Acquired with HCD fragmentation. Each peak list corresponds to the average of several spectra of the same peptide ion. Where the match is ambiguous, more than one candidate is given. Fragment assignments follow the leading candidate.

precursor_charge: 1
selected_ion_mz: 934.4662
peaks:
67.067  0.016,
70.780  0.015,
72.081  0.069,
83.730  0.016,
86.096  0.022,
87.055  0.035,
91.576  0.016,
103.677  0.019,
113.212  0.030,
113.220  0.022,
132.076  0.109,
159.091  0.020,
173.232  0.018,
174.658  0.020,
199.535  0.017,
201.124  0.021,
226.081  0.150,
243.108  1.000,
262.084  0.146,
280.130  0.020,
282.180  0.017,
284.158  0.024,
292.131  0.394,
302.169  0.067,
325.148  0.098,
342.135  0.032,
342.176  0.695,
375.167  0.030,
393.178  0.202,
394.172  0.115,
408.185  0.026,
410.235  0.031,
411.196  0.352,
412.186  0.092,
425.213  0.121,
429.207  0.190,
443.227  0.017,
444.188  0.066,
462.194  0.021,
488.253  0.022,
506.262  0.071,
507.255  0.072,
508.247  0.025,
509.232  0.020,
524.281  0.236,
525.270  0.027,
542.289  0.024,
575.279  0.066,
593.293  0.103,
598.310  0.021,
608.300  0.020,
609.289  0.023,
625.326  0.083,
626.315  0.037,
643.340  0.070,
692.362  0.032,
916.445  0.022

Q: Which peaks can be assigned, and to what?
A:
* 243.108 = b2
* 342.176 = b3
* 292.131 = y2
* 411.196 = b4-H2O
* 524.281 = b5-H2O
* 393.178 = y3
* 429.207 = b4
* 262.084 = int(TC[Carbamidomethyl])
* 593.293 = y5
* 625.326 = b6-H2O
* 506.262 = y4
* 643.340 = b6
* 72.081 = immonium V
* 302.169 = int(SLT)
* 575.279 = y5-H2O
* 626.315 = b6-NH3
* 87.055 = a1
* 692.362 = y6
* 375.167 = y3-H2O
* 525.270 = b5-NH3
* 542.289 = b5
* 284.158 = int(SLT-H2O)
* 916.445 = precursor-H2O
* 86.096 = immonium L/I
* 488.253 = y4-H2O
* 462.194 = int(SLTC[Carbamidomethyl])
* 201.124 = int(SL)

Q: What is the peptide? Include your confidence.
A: NQVSLTC[Carbamidomethyl]L
P(correct): 99%